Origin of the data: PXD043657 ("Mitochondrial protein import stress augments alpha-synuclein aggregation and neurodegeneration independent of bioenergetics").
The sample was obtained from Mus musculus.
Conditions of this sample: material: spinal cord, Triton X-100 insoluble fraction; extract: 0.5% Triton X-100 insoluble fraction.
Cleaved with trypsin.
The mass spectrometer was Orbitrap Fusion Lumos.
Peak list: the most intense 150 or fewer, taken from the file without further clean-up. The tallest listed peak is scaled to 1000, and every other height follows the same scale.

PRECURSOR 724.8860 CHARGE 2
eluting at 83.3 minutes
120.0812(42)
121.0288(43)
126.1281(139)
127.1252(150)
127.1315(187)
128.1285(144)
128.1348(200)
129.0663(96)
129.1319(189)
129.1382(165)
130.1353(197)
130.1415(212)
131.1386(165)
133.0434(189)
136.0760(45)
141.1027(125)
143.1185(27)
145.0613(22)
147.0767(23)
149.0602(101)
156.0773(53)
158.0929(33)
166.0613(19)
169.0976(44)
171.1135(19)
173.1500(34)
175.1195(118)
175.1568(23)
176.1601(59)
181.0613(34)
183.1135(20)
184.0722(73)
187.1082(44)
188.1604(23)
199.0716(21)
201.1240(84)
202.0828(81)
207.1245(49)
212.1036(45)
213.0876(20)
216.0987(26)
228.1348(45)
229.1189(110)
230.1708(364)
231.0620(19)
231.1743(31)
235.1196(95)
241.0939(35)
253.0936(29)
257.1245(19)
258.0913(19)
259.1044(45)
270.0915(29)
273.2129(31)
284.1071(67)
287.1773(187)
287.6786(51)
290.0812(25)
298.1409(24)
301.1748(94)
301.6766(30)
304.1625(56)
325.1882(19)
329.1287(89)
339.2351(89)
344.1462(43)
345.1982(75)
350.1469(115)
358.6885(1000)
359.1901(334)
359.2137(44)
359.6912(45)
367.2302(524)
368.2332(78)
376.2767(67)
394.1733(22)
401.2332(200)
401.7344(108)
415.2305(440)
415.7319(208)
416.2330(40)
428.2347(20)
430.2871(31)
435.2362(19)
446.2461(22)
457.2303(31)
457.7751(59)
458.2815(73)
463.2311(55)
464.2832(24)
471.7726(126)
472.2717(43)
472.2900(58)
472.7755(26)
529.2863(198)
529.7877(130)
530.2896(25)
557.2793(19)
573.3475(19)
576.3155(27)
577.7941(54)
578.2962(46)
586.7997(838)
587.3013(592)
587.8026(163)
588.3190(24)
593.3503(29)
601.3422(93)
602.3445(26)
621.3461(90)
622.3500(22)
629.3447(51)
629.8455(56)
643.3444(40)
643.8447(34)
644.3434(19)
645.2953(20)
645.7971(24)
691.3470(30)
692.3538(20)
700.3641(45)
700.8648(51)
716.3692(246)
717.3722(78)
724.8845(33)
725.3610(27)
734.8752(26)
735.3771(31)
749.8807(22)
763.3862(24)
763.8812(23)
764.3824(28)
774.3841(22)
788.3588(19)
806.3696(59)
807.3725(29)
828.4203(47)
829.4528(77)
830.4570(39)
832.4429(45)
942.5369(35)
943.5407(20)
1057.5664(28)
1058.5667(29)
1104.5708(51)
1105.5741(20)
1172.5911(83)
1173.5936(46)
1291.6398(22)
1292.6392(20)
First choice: (+229.16)-DLYPNLAEER, probability 90%
Mass error: +4.4 ppm
Intensity explained: 24%
Cleavages seen: 6 of 9
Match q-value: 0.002
Measured neutral mass: 1447.757 Da
Order not fixed by the main ion series: P4-N5, L6-E8
Peak annotations: 126.13 is tag reporter, 127.13 is tag reporter, 127.13 is tag reporter, 128.13 is tag reporter, 128.13 is tag reporter, 129.13 is tag reporter, 129.14 is tag reporter, 130.14 is tag reporter, 130.14 is tag reporter, 131.14 is tag reporter, 136.08 is imm(Y), 158.09 is y1-NH3, 175.12 is y1, 230.17 is cleaved tag, 231.17 is cleaved tag iso1, 304.16 is y2, 345.20 is b1, 430.29 is a2, 458.28 is b2, 593.35 is a3, 621.35 is b3, 622.35 is b3 iso1, 716.37 is prec-NH3 2+, 724.88 is prec 2+, 828.42 is y7, 832.44 is b5, 1104.57 is y9, 1105.57 is y9 iso1